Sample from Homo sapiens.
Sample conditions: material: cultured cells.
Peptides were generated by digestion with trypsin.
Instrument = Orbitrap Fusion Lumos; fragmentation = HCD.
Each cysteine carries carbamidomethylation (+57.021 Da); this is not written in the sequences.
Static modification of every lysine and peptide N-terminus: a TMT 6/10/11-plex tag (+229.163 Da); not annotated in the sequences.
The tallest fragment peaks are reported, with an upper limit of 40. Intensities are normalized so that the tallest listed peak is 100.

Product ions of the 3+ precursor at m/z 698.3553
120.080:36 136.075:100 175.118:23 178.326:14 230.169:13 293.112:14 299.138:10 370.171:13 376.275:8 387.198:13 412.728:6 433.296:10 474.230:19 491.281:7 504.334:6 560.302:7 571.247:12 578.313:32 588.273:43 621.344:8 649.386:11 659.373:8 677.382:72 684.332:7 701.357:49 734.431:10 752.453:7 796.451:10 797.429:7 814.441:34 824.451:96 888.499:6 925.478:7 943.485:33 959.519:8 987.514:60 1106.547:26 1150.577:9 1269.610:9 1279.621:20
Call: NFSVFYYEILNSPDR, high
Modified residues: only the fixed ones; Monoisotopic mass: 2092.0468 Da; Matched intensity: 90%; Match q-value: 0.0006; Source protein: 14-3-3 protein epsilon (YWHAE, P62258); Organism: Homo sapiens; Measured neutral mass: 2092.044 Da; Order not shown by the fragments: N1-F2, P13-D14
Peak annotations: 120.080 = immonium F | 136.075 = immonium Y | 175.118 = y1 | 230.169 = intact tag | 293.112 = internal YE | 370.171 = y3-NH3 | 387.198 = y3 | 474.230 = y4 | 491.281 = b2 | 560.302 = b3-H2O | 571.247 = y5-NH3 | 578.313 = b3 | 588.273 = y5 | 649.386 = a4 | 659.373 = b4-H2O | 677.382 = b4 | 684.332 = y6-NH3 | 701.357 = y6 | 796.451 = a5 | 814.441 = y7 | 824.451 = b5 | 925.478 = y8-H2O | 943.485 = y8 | 959.519 = a6 | 987.514 = b6 | 1106.547 = y9 | 1150.577 = b7 | 1269.610 = y10 | 1279.621 = b8